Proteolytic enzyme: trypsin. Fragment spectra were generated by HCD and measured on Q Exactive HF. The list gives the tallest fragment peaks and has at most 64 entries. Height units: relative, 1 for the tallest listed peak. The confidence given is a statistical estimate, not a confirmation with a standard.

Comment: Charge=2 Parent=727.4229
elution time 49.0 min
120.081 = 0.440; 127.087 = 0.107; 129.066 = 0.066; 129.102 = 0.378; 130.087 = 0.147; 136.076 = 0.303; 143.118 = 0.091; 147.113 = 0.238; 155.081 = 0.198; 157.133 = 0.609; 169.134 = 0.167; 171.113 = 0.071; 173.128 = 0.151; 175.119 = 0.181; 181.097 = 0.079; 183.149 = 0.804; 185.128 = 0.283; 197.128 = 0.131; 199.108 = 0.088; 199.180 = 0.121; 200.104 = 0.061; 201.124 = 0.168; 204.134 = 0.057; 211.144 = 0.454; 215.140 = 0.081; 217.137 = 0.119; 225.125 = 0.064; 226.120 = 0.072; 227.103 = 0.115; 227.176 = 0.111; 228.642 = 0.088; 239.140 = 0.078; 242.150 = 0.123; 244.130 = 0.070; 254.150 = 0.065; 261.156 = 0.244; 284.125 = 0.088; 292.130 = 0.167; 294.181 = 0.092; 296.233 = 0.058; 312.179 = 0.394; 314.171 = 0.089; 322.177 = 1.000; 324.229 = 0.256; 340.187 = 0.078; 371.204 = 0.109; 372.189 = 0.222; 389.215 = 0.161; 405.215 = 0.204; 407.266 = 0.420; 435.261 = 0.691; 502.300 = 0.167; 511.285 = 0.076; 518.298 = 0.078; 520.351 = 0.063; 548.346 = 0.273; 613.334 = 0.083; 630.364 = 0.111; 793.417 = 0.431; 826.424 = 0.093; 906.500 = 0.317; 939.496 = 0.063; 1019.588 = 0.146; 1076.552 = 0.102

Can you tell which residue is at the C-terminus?
Lysine, i.e. K.

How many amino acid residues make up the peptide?
Residue count: 12.

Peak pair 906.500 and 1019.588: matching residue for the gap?
The observed gap, 113.088, agrees with the residue mass of leucine or isoleucine (L/I), 113.084.

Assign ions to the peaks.
147.113 y1 +K, 261.156 y2 +N, 389.215 y3 +Q, 502.300 y4 +I, 630.364 y5 +Q, 793.417 y6 +Y, 906.500 y7 +L, 1019.588 y8 +L, 225.125 b2 +[-17.0265]-QL, 322.177 b3 +P, 435.261 b4 +L, 548.346 b5 +L, 129.102 y1-H2O, 130.087 y1-NH3, 244.130 y2-NH3, 371.204 y3-H2O, 372.189 y3-NH3, 613.334 y5-NH3, 197.128 a2, 294.181 a3, 407.266 a4, 520.351 a5, 324.229 int(LPL), 405.215 int(LYQ), 518.298 int(LLYQ), 136.076 Imm-Y

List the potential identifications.
  [-17.0265]-QLPLLLYQIQNK (99%)

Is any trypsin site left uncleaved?
Zero.

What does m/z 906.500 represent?
What appears at m/z 906.500 is y7, namely the last 7 residues (LYQIQNK), charge 1+.

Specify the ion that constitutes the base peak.
mz=322.177; ion=b3; description=the first 3 residues (QLP), charge 1+